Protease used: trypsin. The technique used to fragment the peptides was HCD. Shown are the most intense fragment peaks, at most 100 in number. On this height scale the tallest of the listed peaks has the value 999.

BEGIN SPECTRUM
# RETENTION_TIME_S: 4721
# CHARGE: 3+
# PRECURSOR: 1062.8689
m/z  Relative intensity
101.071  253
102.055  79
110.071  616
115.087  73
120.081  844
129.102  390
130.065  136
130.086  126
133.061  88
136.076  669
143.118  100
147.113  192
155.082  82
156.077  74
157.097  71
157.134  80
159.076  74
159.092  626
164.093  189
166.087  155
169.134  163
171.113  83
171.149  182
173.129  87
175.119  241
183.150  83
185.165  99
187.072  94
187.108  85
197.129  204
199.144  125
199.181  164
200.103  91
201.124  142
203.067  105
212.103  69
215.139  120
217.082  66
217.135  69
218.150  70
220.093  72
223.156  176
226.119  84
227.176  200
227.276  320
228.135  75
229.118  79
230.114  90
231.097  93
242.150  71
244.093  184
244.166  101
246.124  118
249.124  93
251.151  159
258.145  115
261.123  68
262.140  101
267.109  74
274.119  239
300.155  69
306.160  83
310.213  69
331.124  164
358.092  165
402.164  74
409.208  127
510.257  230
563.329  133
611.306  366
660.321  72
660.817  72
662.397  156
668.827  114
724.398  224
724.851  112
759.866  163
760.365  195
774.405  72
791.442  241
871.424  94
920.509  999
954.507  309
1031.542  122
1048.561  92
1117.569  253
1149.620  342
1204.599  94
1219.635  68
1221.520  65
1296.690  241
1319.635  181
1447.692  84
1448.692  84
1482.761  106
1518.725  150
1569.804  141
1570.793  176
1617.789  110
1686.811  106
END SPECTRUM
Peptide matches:
#1 LIAQHVEYYSDQAVSWFTQPVLTTFDK - high
Modifications: none; Calculated monoisotopic mass: 3185.5710 Da; Bond coverage: 22 of 26; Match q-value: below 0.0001; Neutral mass: 3185.585 Da; Residues the ladder does not order: A3-H5, P20-V21
Annotation: 101.07 immonium Q; 102.06 immonium E; 110.07 immonium H; 120.08 immonium F; 129.10 y1-H2O; 130.09 y1-NH3; 136.08 immonium Y; 143.12 internal AV-CO; 147.11 y1; 159.09 immonium W; 169.13 internal PV-CO; 171.11 internal AV; 187.11 internal VS; 197.13 internal PV; 199.18 a2; 200.10 internal AQ; 201.12 internal VE-CO; 203.07 internal SD; 212.10 internal TQ-H2O; 215.14 internal LT; 226.12 internal QP; 227.18 b2; 229.12 internal VE; 230.11 internal TQ; 244.09 internal DQ; 246.12 internal SW-CO; 249.12 internal FT; 258.15 internal AVS; 262.14 y2; 274.12 internal SW; 306.16 y5²⁺; 310.21 internal PVL; 331.12 internal SDQ; 402.16 internal SDQA; 409.21 y3; 510.26 y4; 563.33 b5; 611.31 y5; 660.32 b11²⁺; 660.82 b11²⁺ isotope; 662.40 b6; 724.40 y6; 759.87 b13²⁺; 760.37 b13²⁺ isotope; 774.41 b7-NH3; 791.44 b7; 920.51 y8; 954.51 b8; 1031.54 y9-NH3; 1048.56 y9; 1117.57 b9; 1149.62 y10; 1204.60 b10; 1296.69 y11; 1319.64 b11; 1447.69 b12; 1448.69 b12 isotope; 1482.76 y12; 1518.73 b13; 1569.80 y13; 1617.79 b14; 1686.81 b15-H2O